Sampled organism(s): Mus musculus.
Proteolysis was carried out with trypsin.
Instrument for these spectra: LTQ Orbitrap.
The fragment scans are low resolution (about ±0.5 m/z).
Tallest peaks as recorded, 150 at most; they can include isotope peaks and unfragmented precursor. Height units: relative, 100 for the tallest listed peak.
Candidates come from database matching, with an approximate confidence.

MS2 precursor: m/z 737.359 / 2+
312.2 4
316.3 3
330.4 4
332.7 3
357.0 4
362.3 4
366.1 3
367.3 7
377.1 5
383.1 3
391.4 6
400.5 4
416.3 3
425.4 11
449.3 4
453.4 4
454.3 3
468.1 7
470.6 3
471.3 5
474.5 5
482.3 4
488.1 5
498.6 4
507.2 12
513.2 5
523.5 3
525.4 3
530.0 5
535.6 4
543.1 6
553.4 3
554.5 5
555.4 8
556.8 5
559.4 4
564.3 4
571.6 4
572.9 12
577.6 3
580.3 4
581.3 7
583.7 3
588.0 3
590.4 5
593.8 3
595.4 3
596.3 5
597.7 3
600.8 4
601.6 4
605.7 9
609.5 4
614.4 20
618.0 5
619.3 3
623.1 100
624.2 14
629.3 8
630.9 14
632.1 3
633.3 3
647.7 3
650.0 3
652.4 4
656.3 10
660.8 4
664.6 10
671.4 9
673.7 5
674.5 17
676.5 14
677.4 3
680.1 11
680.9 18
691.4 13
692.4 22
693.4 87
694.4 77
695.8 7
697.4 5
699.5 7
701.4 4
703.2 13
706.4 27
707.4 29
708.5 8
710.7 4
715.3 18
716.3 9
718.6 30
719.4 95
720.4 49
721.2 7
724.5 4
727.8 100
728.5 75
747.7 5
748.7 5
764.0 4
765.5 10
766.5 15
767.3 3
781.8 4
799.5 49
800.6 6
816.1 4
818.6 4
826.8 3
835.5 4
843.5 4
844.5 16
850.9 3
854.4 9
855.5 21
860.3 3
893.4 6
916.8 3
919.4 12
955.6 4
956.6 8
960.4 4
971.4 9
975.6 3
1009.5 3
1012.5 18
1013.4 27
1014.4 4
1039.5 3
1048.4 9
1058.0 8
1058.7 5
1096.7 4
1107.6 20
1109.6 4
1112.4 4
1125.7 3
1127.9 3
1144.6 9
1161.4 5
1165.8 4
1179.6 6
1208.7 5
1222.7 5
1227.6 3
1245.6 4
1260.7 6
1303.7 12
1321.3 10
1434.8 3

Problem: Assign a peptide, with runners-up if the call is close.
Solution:
1. IDTMGTYHGMTLK(+6.02) (secure)

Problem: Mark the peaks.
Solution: 312.2 = b_3-H2O, 367.3 = y_3, 555.4 = y_5, 572.9 = y_10++, 614.4 = y_11-H2O++, 619.3 = b_6, 623.1 = y_11++, 674.5 = y_6-H2O, 680.9 = y_12++, 692.4 = y_6, 728.5 = p-H2O++, 855.5 = y_7, 919.4 = b_8, 956.6 = y_8, 1013.4 = y_9, 1014.4 = y_9 isotope, 1107.6 = b_10, 1144.6 = y_10, 1227.6 = y_11-H2O, 1245.6 = y_11, 1303.7 = b_12-H2O

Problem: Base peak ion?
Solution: Ion y_11++ is the peak at m/z 623.1: the last 11 residues (TMGTYHGMTLK), charge 2+.

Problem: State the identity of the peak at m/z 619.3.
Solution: m/z: 619.3 | Ion: b_6 | Description: the first 6 residues (IDTMGT), charge 1+

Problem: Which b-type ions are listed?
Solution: b6, b8 and b10.

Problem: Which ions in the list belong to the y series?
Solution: y3, y5, y6, y7, y8, y9, y10, y11 and y12.